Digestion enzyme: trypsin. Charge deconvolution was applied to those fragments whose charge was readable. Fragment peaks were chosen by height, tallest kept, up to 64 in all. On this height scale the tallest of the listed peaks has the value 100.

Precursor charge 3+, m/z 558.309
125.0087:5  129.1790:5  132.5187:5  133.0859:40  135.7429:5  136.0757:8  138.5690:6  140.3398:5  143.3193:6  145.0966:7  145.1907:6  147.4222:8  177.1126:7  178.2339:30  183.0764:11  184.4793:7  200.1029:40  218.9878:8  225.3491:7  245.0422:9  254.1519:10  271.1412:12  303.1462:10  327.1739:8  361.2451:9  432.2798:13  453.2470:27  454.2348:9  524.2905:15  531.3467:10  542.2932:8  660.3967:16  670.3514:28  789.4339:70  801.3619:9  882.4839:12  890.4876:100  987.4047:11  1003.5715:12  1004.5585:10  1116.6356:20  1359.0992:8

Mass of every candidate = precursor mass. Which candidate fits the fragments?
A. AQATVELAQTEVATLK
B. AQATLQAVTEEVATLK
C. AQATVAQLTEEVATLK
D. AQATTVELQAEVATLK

Chosen: C (AQATVAQLTEEVATLK).

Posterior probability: 0.99
Annotated peaks: 183.0764 is b2-NH3, 200.1029 is b2, 271.1412 is b3, 361.2451 is y3, 432.2798 is y4, 453.2470 is b5-H2O, 454.2348 is b5-NH3, 524.2905 is b6-H2O, 531.3467 is y5, 542.2932 is b6, 660.3967 is y6, 670.3514 is b7, 789.4339 is y7, 890.4876 is y8, 1003.5715 is y9